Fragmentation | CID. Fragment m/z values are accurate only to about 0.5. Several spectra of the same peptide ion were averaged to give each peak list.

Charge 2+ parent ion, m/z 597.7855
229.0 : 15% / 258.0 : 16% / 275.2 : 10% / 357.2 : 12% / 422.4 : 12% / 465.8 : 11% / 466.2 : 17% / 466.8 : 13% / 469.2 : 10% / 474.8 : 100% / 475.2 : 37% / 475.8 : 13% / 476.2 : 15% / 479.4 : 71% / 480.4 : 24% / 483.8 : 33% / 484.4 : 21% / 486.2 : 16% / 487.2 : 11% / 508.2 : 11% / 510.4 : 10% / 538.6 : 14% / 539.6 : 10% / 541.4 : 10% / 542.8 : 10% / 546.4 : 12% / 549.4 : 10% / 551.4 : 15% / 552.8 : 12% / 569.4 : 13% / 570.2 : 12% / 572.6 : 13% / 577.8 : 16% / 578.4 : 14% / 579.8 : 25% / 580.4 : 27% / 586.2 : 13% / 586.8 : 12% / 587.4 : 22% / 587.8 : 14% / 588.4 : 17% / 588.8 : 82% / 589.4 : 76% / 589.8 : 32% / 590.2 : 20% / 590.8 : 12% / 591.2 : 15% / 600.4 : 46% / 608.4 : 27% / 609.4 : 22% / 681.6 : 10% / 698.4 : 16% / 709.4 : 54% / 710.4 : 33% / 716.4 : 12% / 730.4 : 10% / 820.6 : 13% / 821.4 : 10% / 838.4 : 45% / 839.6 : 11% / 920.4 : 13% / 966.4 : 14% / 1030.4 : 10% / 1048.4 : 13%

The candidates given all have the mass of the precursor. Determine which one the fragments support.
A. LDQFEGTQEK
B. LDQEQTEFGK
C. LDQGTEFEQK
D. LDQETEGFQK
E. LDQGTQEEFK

D, which is LDQETEGFQK. b and y ions matched: 7 for A, 10 for B, 10 for C, 16 for D and 7 for E.

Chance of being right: 0.99
Matched peaks:
275.2	y(2)
422.4	y(3)
479.4	y(4)
608.4	y(5)
709.4	y(6)
838.4	y(7)
966.4	y(8)
483.8	y(8) 2+
541.4	y(9) 2+
229.0	b(2)
357.2	b(3)
486.2	b(4)
587.4	b(5)
716.4	b(6)
920.4	b(8)
1048.4	b(9)
469.2	b(4)-NH3
569.4	b(5)-H2O
698.4	b(6)-H2O
588.8	prec-H2O 2+
480.4	y(4) M+1
839.6	y(7) M+1